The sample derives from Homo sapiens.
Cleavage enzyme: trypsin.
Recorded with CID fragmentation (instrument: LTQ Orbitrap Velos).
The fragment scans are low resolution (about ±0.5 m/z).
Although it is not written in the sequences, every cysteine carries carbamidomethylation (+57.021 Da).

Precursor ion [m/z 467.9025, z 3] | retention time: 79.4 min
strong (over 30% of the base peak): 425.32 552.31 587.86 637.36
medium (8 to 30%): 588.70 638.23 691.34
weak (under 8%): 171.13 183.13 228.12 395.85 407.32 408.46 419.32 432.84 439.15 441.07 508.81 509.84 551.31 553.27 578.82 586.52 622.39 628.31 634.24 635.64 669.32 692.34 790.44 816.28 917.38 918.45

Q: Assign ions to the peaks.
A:
669.32 → y5
816.28 → y6
917.38 → y7
508.81 → y8^2
552.31 → y9^2
587.86 → y10^2
637.36 → y11^2
228.12 → b3
586.52 → b7
578.82 → y10-H2O^2
628.31 → y11-H2O^2

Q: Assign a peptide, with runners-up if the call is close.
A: GAVASVTFDDFHK(+8.01) [99%]

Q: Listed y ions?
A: y5, y6, y7, y8, y9, y10 and y11.

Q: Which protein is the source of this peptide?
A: Major vault protein (MVP, Q14764), residues 581 to 593.

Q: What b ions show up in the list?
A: b3 and b7.